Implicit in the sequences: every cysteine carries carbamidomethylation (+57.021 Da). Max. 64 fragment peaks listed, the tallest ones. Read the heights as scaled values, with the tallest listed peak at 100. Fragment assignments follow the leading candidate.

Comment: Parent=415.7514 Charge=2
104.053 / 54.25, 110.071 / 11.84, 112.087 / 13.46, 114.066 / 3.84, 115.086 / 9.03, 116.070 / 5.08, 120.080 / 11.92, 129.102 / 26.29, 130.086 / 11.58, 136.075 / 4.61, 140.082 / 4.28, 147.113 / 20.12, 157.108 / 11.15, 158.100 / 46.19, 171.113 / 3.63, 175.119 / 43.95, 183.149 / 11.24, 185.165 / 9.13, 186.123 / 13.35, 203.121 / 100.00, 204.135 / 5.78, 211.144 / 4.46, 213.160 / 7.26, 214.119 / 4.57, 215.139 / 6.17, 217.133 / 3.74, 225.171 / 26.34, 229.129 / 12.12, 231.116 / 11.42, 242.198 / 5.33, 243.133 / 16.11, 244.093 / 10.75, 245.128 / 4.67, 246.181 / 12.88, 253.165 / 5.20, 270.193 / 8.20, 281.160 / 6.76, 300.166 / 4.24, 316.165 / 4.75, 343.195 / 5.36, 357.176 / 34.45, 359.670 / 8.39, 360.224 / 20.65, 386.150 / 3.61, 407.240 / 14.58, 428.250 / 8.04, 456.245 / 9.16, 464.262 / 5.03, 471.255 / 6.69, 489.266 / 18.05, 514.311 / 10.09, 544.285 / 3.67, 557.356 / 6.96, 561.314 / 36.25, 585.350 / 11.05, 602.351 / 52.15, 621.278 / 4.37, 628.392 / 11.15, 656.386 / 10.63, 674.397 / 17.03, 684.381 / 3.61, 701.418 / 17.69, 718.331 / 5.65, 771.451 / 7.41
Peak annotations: y1 +R at 175.12, y4 +FAA at 464.26, y5 +P at 561.31, y5++ at 281.16, y6 +L at 674.40, b2 +RL at 270.19, b4 +PF at 514.31, b5 +A at 585.35, b6 +A at 656.39, y1-H2O at 157.11, y2-NH3 at 229.13, y3-NH3 at 300.17, y5-NH3 at 544.29, b2-NH3 at 253.17, a2 at 242.20, a5 at 557.36, a6 at 628.39, p-NH3++ at 407.24, int PFA at 316.17, immonium R-NH3 at 112.09, immonium F at 120.08
Shortlist:
* RLPFAAR (confidence 99%)
Molecular formula: C38H63N13O8
Theoretical neutral mass: 829.4923 Da
Cleavages seen: 6 of 6
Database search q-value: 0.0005
Protein's organism: Homo sapiens
Residues whose order the peaks leave open: none

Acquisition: Material from Homo sapiens was analysed. Cleaved with trypsin. Fragment spectra were generated by HCD and measured on LTQ Orbitrap Velos.